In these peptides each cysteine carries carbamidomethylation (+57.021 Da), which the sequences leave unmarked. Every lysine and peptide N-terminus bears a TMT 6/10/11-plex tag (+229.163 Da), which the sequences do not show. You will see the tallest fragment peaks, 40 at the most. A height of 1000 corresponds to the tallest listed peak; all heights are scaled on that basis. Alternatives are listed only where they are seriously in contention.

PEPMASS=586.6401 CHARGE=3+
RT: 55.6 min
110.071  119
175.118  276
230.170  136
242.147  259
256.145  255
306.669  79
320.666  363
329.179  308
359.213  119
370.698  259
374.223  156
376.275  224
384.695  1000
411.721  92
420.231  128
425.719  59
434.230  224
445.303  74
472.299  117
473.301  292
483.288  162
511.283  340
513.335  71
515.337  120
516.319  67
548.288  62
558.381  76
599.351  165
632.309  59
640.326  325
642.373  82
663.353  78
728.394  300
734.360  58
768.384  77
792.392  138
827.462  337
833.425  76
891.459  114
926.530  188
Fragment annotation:
175.118	y1 +R
516.319	y4 +LLD
663.353	y5 +M[Oxidation]
792.392	y6 +E
891.459	y7 +V
374.223	b2 +SG
511.283	b3 +H
256.145	b3++
640.326	b4 +E
320.666	b4++
768.384	b5 +Q
384.695	b5++
434.230	b6++ +V
548.288	b8++ +VE
599.351	y5-CH4SO
728.394	y6-CH4SO
827.462	y7-CH4SO
926.530	y8-CH4SO
425.719	b6-NH3++
483.288	a3
110.071	immonium H
230.170	intact tag
Putative peptide: SGHEQVVEM[Oxidation]LLDR
Confidence: 0.99
Share of listed intensity explained: 66%; Backbone bonds with an ion: 9 of 12; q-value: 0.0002; Measured neutral mass: 1756.898 Da

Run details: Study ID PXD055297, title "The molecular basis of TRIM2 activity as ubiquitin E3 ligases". The study's record names Homo sapiens and Mus musculus. Sample conditions: method: TMT isobaric labelling, high pH reversed-phase fractionation, nanoLC-MS/MS DDA; fraction: fraction 10. Proteins were digested with trypsin. Fragmented using HCD.